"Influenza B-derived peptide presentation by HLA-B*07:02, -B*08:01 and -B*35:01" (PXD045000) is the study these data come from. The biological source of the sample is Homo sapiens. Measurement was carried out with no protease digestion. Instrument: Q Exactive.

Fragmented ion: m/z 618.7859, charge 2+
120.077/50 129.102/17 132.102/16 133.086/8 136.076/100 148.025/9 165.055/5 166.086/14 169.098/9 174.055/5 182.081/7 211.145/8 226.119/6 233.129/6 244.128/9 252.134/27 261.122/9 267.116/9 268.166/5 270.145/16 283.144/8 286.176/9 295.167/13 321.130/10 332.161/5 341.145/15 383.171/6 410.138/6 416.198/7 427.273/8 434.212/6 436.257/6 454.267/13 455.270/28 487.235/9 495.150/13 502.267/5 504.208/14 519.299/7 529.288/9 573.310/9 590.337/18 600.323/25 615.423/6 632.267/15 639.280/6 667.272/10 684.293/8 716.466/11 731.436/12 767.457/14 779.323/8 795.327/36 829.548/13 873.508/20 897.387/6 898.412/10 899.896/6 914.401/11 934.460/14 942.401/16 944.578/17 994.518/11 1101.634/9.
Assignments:
132.10: y1+ +I
295.17: y2+ +Y
261.12: b2+ +YP
504.21: b4+ +QD
667.27: b5+ +Y
795.33: b6+ +Q
942.40: b7+ +F
233.13: a2+
639.28: a5+
914.40: a7+
341.15: int PQD
632.27: int PQDYQ
136.08: imm Y
Putative IDs:
1. YPQDYQFYI [0.99]
Mods: none; Chemical formula: C61H77N11O17; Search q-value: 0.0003; Protein match: Translocon-associated protein subunit alpha (SSR1, P43307); Species: Homo sapiens; Residues the ladder does not order: Y1-P2, Q3-D4